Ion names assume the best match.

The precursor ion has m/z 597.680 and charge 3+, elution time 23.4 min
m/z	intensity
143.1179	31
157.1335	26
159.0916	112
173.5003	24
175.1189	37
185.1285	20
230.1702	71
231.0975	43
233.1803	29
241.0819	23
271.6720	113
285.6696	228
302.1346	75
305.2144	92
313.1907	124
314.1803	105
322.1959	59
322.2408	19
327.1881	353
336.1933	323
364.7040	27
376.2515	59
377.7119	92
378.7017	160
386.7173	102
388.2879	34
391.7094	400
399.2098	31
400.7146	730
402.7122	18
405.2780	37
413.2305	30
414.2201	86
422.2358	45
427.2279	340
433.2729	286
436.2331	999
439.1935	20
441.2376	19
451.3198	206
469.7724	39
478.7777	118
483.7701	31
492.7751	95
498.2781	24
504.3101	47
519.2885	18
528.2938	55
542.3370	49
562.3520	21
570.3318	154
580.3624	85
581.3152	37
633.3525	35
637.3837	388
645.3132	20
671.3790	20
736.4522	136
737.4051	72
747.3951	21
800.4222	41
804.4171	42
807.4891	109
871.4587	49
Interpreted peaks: 157.1335 -> internal AI-CO, 185.1285 -> internal AI, 231.0975 -> internal TE, 285.6696 -> b2(2+), 302.1346 -> internal TEA, 305.2144 -> intact tag, 327.1881 -> b3-H2O(2+), 336.1933 -> b3(2+), 391.7094 -> b4-H2O(2+), 400.7146 -> b4(2+), 405.2780 -> a1, 427.2279 -> b5-H2O(2+), 433.2729 -> b1, 436.2331 -> b5(2+), 439.1935 -> internal HTEA, 451.3198 -> y1, 483.7701 -> b6-H2O(2+), 492.7751 -> b6(2+), 519.2885 -> b7-H2O(2+), 528.2938 -> b7(2+), 542.3370 -> a2, 562.3520 -> y2-H2O, 570.3318 -> b2, 580.3624 -> y2, 637.3837 -> y3, 671.3790 -> b3, 736.4522 -> y4, 800.4222 -> b4, 807.4891 -> y5, 871.4587 -> b5
Peptide: [+304.2071]-QHTEAIAVGEK[+304.2071]
Conf.: 99%
Next best: none in contention
PTMs: a TMTpro tag on the N-terminus and a TMTpro tag on K11 | Bond coverage: 10 of 10 | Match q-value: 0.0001 | Protein: CCR4-NOT transcription complex subunit 10 (Cnot10, Q5XIA4) | Protein's organism: Rattus norvegicus | Measured neutral mass: 1790.018 Da

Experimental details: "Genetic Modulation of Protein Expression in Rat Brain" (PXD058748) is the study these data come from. This sample is of Rattus norvegicus origin. Sample conditions: material: whole brain. Proteolytic enzyme: trypsin. Run on Orbitrap Fusion, fragmented with HCD.